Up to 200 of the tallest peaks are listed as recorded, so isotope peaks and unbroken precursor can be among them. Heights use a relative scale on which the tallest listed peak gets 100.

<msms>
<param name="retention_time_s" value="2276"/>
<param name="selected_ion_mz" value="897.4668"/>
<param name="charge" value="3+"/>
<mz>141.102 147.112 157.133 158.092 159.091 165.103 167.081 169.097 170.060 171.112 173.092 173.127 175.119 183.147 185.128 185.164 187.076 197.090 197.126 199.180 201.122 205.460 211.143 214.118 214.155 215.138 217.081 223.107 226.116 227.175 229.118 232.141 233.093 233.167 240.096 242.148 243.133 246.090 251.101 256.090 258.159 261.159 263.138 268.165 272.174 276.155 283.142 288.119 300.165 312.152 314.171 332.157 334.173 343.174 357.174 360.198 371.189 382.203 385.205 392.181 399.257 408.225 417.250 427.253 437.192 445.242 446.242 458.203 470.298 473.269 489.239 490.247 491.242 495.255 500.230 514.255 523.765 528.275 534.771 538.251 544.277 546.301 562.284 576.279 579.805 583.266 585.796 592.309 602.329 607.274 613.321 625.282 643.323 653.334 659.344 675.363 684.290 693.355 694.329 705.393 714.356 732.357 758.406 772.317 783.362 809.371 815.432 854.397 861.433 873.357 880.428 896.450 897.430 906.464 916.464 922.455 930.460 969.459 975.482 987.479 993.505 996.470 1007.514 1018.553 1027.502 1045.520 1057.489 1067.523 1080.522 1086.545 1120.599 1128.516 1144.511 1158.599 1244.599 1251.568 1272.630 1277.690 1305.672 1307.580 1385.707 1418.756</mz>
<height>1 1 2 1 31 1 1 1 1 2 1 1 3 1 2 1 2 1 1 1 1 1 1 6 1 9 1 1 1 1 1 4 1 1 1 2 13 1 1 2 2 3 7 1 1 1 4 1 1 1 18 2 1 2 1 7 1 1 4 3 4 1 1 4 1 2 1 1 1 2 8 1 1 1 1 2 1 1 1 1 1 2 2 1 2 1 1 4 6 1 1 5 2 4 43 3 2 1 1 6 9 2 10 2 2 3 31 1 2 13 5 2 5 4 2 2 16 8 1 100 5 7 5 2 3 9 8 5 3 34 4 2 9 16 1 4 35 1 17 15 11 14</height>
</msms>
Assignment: IEAIADTPSFLFLWVGDGVGLEQGR - very high, 99%
Mods: none | Formula: C124H188N30O37 | Error: +1.3 ppm | Matched intensity: 72% | Cleavages seen: 20 of 24 | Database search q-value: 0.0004 | Measured neutral mass: 2689.379 Da | Order not shown by the fragments: I1-E2, A5-D6, P8-F10
Labelled peaks:
175.119	y1+
232.141	y2+
360.198	y3+
489.239	y4+
602.329	y5+
659.344	y6+
758.406	y7+
815.432	y8+
408.225	y8++
930.460	y9+
987.479	y10+
1086.545	y11+
1272.630	y12+
1385.707	y13+
693.355	y13++
243.133	b2+
314.171	b3+
427.253	b4+
613.321	b6+
714.356	b7+
1045.520	b10+
1158.599	b11+
1305.672	b12+
1418.756	b13+
158.092	y1-NH3+
343.174	y3-NH3+
371.189	y7-NH3++
969.459	y10-H2O+
534.771	y11-H2O++
880.428	b9-H2O+
1027.502	b10-H2O+
215.138	a2+
399.257	a4+
157.133	int(AI-CO)
171.112	int(GL)
185.128	int(AI)
214.118	int(GVG)
217.081	int(DT)
261.159	int(FL)
288.119	int(ADT)
332.157	int(PSF)
385.205	int(EAIA)
445.242	int(PSFL)
458.203	int(WVGD)
495.255	int(SFLF)
546.301	int(FLWV)
592.309	int(PSFLF)
705.393	int(PSFLFL)
159.091	imm(W)
446.242	int(PSFL) 13C
490.247	y4+ 13C
Probable second peptide in the scan: LDYVLALTVENFLER/2 at m/z 897.98, with b2+ 229.118, b3+ 392.181, y7+ 906.464, y8+ 1007.514, y9+ 1120.599

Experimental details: Source species: Arabidopsis thaliana. Digestion protease: trypsin.